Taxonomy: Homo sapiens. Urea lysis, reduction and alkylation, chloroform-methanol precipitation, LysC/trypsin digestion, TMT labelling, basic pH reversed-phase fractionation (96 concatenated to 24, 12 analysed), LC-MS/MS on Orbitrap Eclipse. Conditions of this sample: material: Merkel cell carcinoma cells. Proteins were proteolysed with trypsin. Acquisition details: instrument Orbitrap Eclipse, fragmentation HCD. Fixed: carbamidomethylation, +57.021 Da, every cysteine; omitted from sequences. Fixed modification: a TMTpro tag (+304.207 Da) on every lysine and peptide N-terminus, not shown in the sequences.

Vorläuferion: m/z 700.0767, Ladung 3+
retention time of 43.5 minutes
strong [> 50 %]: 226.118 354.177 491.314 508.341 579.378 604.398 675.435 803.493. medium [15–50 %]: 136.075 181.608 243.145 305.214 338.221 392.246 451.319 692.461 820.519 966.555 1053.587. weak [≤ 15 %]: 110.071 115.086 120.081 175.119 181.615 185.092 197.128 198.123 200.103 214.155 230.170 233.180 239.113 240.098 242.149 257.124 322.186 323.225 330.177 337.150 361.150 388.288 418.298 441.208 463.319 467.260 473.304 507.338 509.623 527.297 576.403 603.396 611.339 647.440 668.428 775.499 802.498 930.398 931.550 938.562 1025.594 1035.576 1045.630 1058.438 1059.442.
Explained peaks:
* 451.319 = y1
* 508.341 = y2
* 579.378 = y3
* 692.461 = y4
* 820.519 = y5
* 1045.630 = y7
* 392.246 = b1
* 491.314 = b2
* 604.398 = b3
* 675.435 = b4
* 803.493 = b5
* 966.555 = b6
* 1053.587 = b7
* 338.221 = y4-NH3^2
* 931.550 = y6-NH3
* 473.304 = b2-H2O
* 1035.576 = b7-H2O
* 463.319 = a2
* 576.403 = a3
* 647.440 = a4
* 775.499 = a5
* 938.562 = a6
* 1025.594 = a7
* 185.092 = SP internal
* 198.123 = PQ-CO internal
* 200.103 = AQ internal
* 214.155 = QL-CO internal
* 226.118 = PQ internal
* 242.149 = QL internal
* 257.124 = QQ internal
* 354.177 = PQQ internal
* 441.208 = SPQQ internal
* 467.260 = PQQL internal
* 136.075 = Y immonium
* 305.214 = intact tag
Putative peptide: SVLAQYSPQQLAGK
Confidence: almost certain
Modifications: only the fixed ones; Precursor error: +0.2 ppm; Explained intensity: 82%; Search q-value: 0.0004; Organism: Homo sapiens; Peptide ends: one end was not made by the enzyme